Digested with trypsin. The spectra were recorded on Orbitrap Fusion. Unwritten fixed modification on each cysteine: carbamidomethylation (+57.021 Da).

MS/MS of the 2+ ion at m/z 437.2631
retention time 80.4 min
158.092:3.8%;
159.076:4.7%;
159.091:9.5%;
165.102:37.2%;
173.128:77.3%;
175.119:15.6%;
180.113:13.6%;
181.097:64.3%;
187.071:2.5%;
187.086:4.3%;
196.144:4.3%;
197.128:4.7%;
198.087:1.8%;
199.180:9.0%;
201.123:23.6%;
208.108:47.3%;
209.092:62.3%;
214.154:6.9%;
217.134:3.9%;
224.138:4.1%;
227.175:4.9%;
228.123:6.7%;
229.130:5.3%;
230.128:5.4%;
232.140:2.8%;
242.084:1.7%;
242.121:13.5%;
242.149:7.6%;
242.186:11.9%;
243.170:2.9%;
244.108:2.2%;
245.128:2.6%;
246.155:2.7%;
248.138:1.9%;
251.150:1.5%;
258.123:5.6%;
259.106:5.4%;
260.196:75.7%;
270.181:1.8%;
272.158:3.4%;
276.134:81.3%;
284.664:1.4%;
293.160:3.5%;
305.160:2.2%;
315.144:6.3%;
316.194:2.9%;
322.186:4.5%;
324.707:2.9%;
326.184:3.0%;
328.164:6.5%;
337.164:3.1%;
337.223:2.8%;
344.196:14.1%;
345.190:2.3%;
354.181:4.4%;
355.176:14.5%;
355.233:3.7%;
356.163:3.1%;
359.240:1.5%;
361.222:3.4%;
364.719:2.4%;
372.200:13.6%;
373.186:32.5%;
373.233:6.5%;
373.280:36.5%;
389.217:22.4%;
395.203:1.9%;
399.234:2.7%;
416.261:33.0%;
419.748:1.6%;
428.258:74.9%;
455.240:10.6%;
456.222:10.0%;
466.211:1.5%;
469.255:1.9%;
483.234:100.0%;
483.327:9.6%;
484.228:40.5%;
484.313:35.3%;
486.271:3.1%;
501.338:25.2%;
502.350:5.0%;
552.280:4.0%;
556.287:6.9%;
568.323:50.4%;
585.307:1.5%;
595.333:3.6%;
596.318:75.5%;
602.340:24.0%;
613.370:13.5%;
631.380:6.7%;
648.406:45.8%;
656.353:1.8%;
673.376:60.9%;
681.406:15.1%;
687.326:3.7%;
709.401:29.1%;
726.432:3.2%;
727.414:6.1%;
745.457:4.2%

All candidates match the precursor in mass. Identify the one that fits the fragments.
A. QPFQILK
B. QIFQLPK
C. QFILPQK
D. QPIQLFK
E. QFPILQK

Option A, QPFQILK. Number of matched b and y ions: 9 for A, 5 for B, 5 for C, 5 for D and 7 for E.

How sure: secure
Assigned peaks:
b4-H2O	483.234
int(FQ)	276.134
y2	260.196
b5-H2O	596.318
precursor-H2O++	428.258
b2-NH3	209.092
b2-H2O	208.108
y5	648.406
y3	373.280
y4-NH3	484.313
b3	373.186
b6-H2O	709.401
y4	501.338
int(FQI)	389.217
b3-H2O	355.176
y2-H2O	242.186
y4-H2O	483.327
int(IL-CO)	199.180
int(QI)	242.149
int(QI-CO)	214.154
y5-NH3	631.380
y6++	373.233
b6	727.414
int(IL)	227.175
y6	745.457
int(PF-CO)	217.134
int(QIL)	355.233
int(PFQI)	486.271
b3-NH3	356.163
y5-NH3++	316.194
y5++	324.707
y2-NH3	243.170
int(PF)	245.128
y6-NH3++	364.719
a3	345.190
int(FQ-CO)	248.138